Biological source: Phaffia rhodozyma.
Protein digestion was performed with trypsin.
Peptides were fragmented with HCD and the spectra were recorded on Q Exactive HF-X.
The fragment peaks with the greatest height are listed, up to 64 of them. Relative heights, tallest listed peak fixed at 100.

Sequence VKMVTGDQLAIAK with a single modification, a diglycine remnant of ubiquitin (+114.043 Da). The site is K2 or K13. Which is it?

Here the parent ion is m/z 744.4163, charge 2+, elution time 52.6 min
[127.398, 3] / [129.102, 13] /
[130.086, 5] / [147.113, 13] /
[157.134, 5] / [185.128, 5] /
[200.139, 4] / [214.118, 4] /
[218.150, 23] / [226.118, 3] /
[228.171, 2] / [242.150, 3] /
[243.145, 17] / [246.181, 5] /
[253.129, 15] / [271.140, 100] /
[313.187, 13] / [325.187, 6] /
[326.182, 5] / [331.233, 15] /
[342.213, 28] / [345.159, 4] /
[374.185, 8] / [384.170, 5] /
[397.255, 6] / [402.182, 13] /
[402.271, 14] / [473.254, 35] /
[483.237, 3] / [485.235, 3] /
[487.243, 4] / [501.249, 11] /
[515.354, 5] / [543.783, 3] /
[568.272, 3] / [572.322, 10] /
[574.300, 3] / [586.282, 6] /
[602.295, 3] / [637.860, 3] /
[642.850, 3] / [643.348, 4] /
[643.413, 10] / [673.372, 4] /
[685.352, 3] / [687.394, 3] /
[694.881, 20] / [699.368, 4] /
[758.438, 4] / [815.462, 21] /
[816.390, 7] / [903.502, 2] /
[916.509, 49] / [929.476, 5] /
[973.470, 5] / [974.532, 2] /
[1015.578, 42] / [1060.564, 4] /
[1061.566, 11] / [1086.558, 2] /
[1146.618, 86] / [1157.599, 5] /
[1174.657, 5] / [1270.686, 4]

y9 at 916.509, y10 at 1015.578 and y11 at 1146.618: consistent with K2, not with K13. The modification lies on K2, hence VK(gg)MVTGDQLAIAK.

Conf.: high
Ion assignments:
129.102 y1-H2O
130.086 y1-NH3
147.113 y1
157.134 int LA-CO
185.128 int LA
200.139 y2-H2O
218.150 y2
242.150 int QL
313.187 int QLA
325.187 b2-NH3
331.233 y3
342.213 b2
374.185 int K(gg)M
402.271 y4
473.254 b3
487.243 b8^2
515.354 y5
543.783 b9^2
572.322 b4
574.300 int K(gg)MVT
643.413 y6
673.372 b5
694.881 y12^2
758.438 y7
815.462 y8
916.509 y9
973.470 b8
1015.578 y10
1086.558 b9
1146.618 y11
1157.599 b10
1270.686 b11